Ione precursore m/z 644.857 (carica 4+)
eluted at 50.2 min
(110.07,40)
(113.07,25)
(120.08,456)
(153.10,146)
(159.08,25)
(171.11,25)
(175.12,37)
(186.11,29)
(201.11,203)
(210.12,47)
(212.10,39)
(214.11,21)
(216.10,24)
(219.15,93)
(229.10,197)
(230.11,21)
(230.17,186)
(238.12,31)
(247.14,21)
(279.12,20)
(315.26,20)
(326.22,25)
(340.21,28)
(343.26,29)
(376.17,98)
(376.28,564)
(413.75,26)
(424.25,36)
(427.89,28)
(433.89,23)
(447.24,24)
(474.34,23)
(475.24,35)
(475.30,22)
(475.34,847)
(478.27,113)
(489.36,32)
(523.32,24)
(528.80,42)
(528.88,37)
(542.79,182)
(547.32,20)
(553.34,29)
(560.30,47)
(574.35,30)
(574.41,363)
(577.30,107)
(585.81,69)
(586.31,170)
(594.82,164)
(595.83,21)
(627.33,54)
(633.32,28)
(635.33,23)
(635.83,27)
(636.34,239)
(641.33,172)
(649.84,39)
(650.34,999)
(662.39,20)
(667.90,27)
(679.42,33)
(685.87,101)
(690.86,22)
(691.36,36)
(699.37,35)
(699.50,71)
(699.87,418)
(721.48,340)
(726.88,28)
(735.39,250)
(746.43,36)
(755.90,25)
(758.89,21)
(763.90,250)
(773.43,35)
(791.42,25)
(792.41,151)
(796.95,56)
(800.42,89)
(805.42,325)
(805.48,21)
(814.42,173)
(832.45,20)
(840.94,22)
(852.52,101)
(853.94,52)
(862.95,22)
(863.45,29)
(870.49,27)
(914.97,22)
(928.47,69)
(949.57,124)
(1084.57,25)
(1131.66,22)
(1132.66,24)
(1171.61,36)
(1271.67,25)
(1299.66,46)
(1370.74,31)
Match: [+229.1629]-RGHVFEESQVAGTPMFVVK[+229.1629], probability 0.99
Modifications: a TMT 6/10/11-plex tag on the N-terminus and a TMT 6/10/11-plex tag on K19
Theoretical neutral mass: 2575.3987 Da
Share of listed intensity explained: 76%
Cleavages seen: 15 of 18
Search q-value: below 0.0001
From protein: Elongation factor 2 (Eef2, P58252)
Position in protein: 767-785
Organism: Mus musculus
Measured neutral mass: 2575.399 Da
Stretches of unproven order: R1-V4
Peak identities: 110.07 immonium H, 120.08 immonium F, 159.08 internal GT, 171.11 internal VA, 201.11 internal PM-CO, 212.10 internal AGT-H2O, 216.10 internal SQ, 219.15 internal VF-CO, 229.10 internal PM, 230.11 internal AGT, 230.17 cleaved tag, 247.14 internal VF, 279.12 internal MF, 340.21 b4++, 376.17 internal PMF, 376.28 y1+, 413.75 b5++, 433.89 b9+++, 475.24 internal PMFV, 475.34 y2+, 478.27 b6++, 542.79 b7++, 574.41 y3+, 577.30 b8-H2O++, 586.31 b8++, 641.33 b9-H2O++, 650.34 b9++, 662.39 b4-NH3+, 679.42 b4+, 690.86 b10-H2O++, 691.36 b10-NH3++, 699.87 b10++, 721.48 y4+, 726.88 b11-NH3++, 735.39 b11++, 763.90 b12++, 805.42 b13-H2O++, 814.42 b13++, 852.52 y5+, 853.94 b14-H2O++, 862.95 b14++, 863.45 b14++ M+1, 928.47 b15++, 949.57 y6+, 1084.57 b7+, 1171.61 b8+, 1271.67 a9+, 1299.66 b9+

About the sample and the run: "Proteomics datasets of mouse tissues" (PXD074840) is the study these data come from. Sample: Mus musculus. Tissue lysis in RIPA, acetone precipitation, trypsin digestion, TMT11plex labelling, ZIC-HILIC glycopeptide enrichment; Vanquish Neo nanoLC, Orbitrap Exploris 240, DDA stepped HCD. Sample details: strain: C57BL/6N; sex: male and female mixed in TMT set. Digestion: trypsin. Acquisition: HCD on Orbitrap Exploris 240.